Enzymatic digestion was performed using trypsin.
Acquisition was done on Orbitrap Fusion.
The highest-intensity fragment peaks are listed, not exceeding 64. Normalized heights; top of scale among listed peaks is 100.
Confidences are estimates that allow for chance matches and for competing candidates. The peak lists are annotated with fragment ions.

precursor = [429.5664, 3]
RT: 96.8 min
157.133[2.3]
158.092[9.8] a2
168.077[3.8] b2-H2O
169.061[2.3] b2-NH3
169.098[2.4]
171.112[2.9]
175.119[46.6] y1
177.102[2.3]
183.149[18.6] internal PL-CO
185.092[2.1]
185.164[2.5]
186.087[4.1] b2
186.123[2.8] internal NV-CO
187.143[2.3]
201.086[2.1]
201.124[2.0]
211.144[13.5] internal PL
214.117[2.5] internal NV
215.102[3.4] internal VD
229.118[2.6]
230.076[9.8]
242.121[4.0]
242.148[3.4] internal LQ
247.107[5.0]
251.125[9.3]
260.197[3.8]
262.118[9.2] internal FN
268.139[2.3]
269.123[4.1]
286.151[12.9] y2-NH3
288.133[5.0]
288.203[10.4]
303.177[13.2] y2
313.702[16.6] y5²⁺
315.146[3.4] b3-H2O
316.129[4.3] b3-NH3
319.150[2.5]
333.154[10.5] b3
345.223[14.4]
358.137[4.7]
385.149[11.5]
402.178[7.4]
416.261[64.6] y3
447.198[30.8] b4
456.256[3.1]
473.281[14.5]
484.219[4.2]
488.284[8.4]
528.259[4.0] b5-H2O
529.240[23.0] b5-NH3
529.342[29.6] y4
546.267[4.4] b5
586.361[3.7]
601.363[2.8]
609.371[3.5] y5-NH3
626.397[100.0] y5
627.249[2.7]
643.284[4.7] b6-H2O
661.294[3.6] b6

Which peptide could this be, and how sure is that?
1. QGFNVDPLLQR (confidence 0.99)